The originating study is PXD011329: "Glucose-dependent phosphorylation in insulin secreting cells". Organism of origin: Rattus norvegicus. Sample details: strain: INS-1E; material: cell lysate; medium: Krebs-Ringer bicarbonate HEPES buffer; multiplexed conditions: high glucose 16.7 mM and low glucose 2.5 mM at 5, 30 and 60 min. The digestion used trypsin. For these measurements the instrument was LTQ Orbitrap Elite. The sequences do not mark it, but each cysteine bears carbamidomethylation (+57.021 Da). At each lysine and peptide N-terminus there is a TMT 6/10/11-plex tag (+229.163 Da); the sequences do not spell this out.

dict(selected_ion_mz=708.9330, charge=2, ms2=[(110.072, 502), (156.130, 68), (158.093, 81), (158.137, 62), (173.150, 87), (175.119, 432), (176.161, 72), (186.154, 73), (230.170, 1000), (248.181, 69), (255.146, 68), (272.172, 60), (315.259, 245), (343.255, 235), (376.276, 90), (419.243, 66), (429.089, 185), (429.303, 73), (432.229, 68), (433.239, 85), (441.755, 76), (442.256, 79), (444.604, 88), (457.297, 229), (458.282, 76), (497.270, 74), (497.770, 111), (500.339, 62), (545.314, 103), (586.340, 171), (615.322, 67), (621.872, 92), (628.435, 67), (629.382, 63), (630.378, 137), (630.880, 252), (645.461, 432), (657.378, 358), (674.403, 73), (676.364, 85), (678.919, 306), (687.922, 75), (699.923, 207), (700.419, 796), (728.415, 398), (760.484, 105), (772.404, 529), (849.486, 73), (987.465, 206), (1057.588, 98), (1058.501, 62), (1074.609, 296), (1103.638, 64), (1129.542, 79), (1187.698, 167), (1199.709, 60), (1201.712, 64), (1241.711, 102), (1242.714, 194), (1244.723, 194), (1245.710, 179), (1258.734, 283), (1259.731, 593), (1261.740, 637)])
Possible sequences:
1) LNAEDIKR	98%
Intensity explained: 45% | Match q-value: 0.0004
Peak assignments: [(230.170, "whole tag"), (700.419, "precursor-NH3++"), (772.404, "b_5"), (645.461, "y_3"), (175.119, "y_1"), (657.378, "b_4"), (1074.609, "y_7"), (315.259, "a_1"), (343.255, "b_1"), (457.297, "b_2"), (699.923, "precursor-H2O++"), (760.484, "y_4"), (1057.588, "y_7-NH3"), (621.872, "b_7++"), (158.093, "y_1-NH3"), (429.303, "a_2"), (628.435, "y_3-NH3"), (629.382, "a_4"), (500.339, "a_3")]